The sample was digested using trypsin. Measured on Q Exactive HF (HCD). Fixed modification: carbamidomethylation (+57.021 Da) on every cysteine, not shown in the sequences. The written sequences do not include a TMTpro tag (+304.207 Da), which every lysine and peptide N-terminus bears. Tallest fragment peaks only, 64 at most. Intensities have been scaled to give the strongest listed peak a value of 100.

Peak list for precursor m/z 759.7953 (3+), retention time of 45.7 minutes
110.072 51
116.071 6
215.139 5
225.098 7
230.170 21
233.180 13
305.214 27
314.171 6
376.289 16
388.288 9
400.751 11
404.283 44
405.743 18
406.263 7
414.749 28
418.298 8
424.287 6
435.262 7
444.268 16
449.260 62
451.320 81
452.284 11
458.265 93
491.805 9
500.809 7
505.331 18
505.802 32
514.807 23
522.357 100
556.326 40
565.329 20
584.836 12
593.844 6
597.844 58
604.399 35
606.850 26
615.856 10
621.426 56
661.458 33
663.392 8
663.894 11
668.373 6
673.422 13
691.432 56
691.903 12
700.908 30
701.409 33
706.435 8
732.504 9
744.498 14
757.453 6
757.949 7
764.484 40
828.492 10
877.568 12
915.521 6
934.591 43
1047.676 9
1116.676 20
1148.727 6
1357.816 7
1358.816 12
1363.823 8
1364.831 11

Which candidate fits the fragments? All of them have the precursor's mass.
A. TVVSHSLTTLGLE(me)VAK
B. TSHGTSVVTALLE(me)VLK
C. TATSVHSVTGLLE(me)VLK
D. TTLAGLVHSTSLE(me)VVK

Best fit: A

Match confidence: 0.90
Ions assigned: 110.072 imm H, 215.139 internal LT, 225.098 internal SH, 305.214 intact tag, 314.171 internal GLE(me), 405.743 b5-H2O++, 406.263 b1, 414.749 b5++, 449.260 b6-H2O++, 451.320 y1, 458.265 b6++, 505.331 b2, 505.802 b7-H2O++, 514.807 b7++, 522.357 y2, 556.326 b8-H2O++, 565.329 b8++, 604.399 b3, 606.850 b9-H2O++, 615.856 b9++, 621.426 y3, 663.392 b10-H2O++, 663.894 b10-H2O++ M+1, 673.422 b4-H2O, 691.432 b4, 691.903 b11-H2O++, 700.908 b11++, 701.409 b11++ M+1, 757.453 b12++, 757.949 b12++ M+1, 764.484 y4, 828.492 b5, 877.568 y5, 915.521 b6, 934.591 y6, 1047.676 y7, 1148.727 y8